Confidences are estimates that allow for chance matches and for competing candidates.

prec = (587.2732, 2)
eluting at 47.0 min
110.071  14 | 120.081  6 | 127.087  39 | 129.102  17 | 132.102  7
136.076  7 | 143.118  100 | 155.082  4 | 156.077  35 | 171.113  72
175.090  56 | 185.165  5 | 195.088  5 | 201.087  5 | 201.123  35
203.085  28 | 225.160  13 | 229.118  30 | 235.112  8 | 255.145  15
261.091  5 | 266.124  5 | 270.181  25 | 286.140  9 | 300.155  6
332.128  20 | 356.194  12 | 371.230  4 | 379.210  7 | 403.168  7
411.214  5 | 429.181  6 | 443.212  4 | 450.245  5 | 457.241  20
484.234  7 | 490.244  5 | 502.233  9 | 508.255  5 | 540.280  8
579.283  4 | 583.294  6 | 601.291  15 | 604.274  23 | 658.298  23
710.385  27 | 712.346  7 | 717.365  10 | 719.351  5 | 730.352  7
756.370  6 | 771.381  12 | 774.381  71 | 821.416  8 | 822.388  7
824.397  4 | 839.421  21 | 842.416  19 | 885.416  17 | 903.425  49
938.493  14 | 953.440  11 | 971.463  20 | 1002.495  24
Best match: AMEAIGHAGTCL
ID confidence: high, 99%
Mods: none | Calculated monoisotopic mass: 1172.5318 Da | Error: +0.0 ppm | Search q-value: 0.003 | Measured neutral mass: 1172.532 Da
Peak identities: 175.090 a2 | 203.085 b2 | 658.298 y7 | 332.128 b3 | 971.463 y10 | 842.416 y9 | 110.071 imm H | 771.381 y8 | 235.112 y2 | 132.102 y1 | 403.168 b4 | 379.210 int(AIGH) | 266.124 int(GHA)

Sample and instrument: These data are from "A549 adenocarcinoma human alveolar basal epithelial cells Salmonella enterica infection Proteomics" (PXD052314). Species in the dataset: Escherichia coli and Homo sapiens. The spectra come from peptides that were not subjected to protease digestion. Setup: Orbitrap Exploris 480, HCD.